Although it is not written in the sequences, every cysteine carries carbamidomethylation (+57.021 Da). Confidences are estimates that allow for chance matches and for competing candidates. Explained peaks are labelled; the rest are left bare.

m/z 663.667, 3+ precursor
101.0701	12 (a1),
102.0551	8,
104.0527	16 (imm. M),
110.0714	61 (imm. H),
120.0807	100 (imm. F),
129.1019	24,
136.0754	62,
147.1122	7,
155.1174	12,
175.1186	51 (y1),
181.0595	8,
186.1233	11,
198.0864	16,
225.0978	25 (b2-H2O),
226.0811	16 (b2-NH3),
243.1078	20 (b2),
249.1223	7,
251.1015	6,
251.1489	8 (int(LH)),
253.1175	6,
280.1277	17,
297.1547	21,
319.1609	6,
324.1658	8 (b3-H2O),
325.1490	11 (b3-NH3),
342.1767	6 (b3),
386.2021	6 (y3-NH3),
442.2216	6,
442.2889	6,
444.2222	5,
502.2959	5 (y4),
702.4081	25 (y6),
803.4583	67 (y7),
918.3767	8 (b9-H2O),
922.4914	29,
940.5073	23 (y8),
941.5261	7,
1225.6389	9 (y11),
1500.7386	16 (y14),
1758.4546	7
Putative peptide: QNVFSGMGDLHTSIVLDR
Conf.: 0.99
Molecular formula: C85H137N25O28S
Calculated monoisotopic mass: 1987.9786 Da
Share of listed intensity explained: 65%
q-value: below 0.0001
Neutral mass: 1987.979 Da
Order taken from the database: Q1-N2, S5-M7, G8-L10, S13-I14, V15-D17

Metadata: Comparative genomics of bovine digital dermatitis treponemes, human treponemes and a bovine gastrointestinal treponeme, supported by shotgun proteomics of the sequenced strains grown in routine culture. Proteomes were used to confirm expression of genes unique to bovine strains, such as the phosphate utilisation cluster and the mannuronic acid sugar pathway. Recorded for this sample: material: cell pellet. Peptides were produced with trypsin as the protease. Instrument | Q Exactive.